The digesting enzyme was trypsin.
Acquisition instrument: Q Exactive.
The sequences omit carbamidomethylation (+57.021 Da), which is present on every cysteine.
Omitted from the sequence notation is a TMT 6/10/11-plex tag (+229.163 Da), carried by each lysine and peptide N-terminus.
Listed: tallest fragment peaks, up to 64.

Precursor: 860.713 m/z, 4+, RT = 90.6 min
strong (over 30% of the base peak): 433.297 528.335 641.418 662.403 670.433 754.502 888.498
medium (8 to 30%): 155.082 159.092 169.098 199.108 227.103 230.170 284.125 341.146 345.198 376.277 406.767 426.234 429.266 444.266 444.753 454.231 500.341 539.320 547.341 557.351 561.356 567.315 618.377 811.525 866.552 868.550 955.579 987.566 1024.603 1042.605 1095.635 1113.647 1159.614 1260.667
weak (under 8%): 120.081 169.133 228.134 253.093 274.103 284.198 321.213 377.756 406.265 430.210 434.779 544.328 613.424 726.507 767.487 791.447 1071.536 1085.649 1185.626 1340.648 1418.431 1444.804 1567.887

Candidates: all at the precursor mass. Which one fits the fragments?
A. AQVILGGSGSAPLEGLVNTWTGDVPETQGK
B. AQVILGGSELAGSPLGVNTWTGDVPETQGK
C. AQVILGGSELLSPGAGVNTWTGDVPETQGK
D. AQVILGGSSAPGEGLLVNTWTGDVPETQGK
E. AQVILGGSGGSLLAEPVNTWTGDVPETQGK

It is D, AQVILGGSSAPGEGLLVNTWTGDVPETQGK.

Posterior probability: 99%
Assigned peaks: y1 (376.277); y2 (433.297); y3 (561.356); y4 (662.403); y5 (791.447); y6 (888.498); y6^2 (444.753); y7 (987.566); y9 (1159.614); y10 (1260.667); b2 (429.266); b3 (528.335); b4 (641.418); b5 (754.502); b6 (811.525); b7 (868.550); b8 (955.579); b9 (1042.605); b10 (1113.647); y3-NH3 (544.328); b9-H2O (1024.603); b10-H2O (1095.635); a3 (500.341); a4 (613.424); a5 (726.507); a10 (1085.649); int(PG) (155.082); int(AP) (169.098); int(PE-CO) (199.108); int(PE) (227.103); int(QV) (228.134); int(TGD) (274.103); int(PGE) (284.125); int(ILG) (284.198); int(PGEG) (341.146); int(PGEGL) (454.231); int(PGEGLL) (567.315); immonium W (159.092); tag ion (230.170)